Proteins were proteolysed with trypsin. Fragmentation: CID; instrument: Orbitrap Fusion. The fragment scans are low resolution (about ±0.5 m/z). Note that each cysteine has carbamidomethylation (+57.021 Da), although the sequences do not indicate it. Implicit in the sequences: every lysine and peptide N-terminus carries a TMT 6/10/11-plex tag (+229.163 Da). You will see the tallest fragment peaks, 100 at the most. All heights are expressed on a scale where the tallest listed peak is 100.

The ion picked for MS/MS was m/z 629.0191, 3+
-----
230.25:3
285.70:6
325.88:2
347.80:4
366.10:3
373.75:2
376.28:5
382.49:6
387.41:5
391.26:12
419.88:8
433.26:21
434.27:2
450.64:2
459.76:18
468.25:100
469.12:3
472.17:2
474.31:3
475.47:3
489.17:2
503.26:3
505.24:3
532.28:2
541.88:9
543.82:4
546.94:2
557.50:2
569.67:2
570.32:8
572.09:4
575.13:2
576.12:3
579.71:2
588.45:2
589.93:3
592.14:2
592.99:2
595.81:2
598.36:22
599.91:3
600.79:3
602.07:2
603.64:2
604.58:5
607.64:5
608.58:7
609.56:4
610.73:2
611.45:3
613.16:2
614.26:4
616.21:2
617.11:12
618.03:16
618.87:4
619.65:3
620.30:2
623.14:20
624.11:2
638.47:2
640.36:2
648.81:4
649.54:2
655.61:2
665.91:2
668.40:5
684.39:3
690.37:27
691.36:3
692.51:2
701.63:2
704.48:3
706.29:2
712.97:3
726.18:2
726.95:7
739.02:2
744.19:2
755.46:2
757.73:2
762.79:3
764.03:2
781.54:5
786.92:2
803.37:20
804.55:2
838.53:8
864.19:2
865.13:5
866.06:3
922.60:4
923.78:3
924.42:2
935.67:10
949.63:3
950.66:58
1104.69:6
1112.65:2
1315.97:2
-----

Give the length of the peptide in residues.
13 residues.

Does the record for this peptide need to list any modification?
Negative.

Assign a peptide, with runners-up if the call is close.
MLTDLFPGPNHGK, secure

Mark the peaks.
468.25  y7++
950.66  b6+
690.37  b4+
598.36  y9++
433.26  y2+
803.37  b5+
623.14  precursor-H2O+++
459.76  y7-NH3++ or y7-H2O++
391.26  y5++
935.67  y7+
541.88  y8++
838.53  y6+
570.32  y3+
419.88  y6++
726.95  b11++
1104.69  b8+
376.28  y1+
781.54  y5+
474.31  b2+
684.39  y4+
691.36  b4+ iso1
755.46  b12++
804.55  b5+ iso1
434.27  y2+ iso1

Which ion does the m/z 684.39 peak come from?
At m/z 684.39 the ion is y4+, which denotes the last 4 residues (NHGK), charge 1+.

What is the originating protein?
Serine/threonine-protein kinase EDR1 (PAPYR_1364, A0ABQ8UST4), residues 35 to 47.

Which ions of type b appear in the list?
b2, b4, b5, b6, b8, b11 and b12.